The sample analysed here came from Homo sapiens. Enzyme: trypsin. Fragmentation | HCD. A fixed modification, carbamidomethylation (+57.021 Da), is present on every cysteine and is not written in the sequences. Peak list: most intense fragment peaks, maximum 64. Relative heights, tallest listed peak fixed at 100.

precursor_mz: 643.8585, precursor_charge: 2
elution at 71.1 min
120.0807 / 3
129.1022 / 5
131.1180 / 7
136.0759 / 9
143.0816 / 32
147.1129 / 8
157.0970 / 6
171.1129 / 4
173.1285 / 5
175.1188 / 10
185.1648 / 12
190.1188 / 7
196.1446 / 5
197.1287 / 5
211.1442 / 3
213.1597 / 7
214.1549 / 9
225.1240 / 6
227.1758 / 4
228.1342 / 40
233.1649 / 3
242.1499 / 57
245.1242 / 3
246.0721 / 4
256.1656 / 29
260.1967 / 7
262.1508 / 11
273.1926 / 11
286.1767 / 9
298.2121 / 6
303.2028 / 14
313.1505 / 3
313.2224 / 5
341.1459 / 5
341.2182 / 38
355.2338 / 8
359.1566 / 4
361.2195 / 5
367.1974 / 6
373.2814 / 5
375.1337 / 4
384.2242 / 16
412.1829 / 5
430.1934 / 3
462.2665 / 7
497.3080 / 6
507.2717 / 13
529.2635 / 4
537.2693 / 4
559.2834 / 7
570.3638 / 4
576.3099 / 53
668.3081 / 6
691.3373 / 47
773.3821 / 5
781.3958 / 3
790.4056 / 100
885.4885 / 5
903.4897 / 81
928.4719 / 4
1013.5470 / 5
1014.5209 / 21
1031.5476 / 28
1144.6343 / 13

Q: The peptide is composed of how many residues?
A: 11 residues.

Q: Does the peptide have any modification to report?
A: Yes; carbamylation on the N-terminus.

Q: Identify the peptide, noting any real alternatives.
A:
  (+43.01)-VLQIVDNTVSR (secure, 99%)

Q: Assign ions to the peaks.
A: y1 = 175.1188, y2 = 262.1508, y3 = 361.2195, y4 = 462.2665, y5 = 576.3099, y6 = 691.3373, y7 = 790.4056, y8 = 903.4897, y9 = 1031.5476, y10 = 1144.6343, b1 = 143.0816, b2 = 256.1656, b3 = 384.2242, b4 = 497.3080, y2-NH3 = 245.1242, y5-NH3 = 559.2834, y7-NH3 = 773.3821, y9-H2O = 1013.5470, y9-NH3 = 1014.5209, y9-H2O²⁺ = 507.2717, b3-NH3 = 367.1974, internal IV-CO = 185.1648, internal IV = 213.1597, internal LQ-CO = 214.1549, internal LQ = 242.1499, internal QIV = 341.2182, internal LQI = 355.2338, internal VDNT = 430.1934

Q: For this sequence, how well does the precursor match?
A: The deviation from the calculated m/z of 643.8568 is +2.7 ppm.